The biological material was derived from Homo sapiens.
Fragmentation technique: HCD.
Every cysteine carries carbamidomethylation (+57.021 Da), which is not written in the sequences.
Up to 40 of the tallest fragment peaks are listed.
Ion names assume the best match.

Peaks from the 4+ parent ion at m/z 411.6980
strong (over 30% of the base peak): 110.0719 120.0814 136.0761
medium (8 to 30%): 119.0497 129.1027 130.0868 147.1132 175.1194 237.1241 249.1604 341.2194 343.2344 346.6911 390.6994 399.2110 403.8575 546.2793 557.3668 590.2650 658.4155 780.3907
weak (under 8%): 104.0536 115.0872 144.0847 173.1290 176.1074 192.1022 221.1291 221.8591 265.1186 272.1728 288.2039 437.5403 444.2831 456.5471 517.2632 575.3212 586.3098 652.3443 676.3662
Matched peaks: 175.1194 -> y1+; 399.2110 -> y3+; 546.2793 -> y4+; 780.3907 -> y6+; 390.6994 -> y6++; 403.8575 -> y9+++; 437.5403 -> y10+++; 456.5471 -> y11+++; 249.1604 -> a2+; 110.0719 -> imm(H); 120.0814 -> imm(F); 136.0761 -> imm(Y)
Best candidate: YIGTHEYPHFSHR
Probability correct: 0.99
Modifications: none
Chemical formula: C76H102N22O20
Monoisotopic mass: 1642.7641 Da
Error: -0.7 ppm
Protein: 2'-5'-oligoadenylate synthase 1 (OAS1, P00973)
Residues: 367-379
Protein's organism: Homo sapiens
Stretches of unproven order: Y1-I2, H5-Y7, P8-H9, S11-H12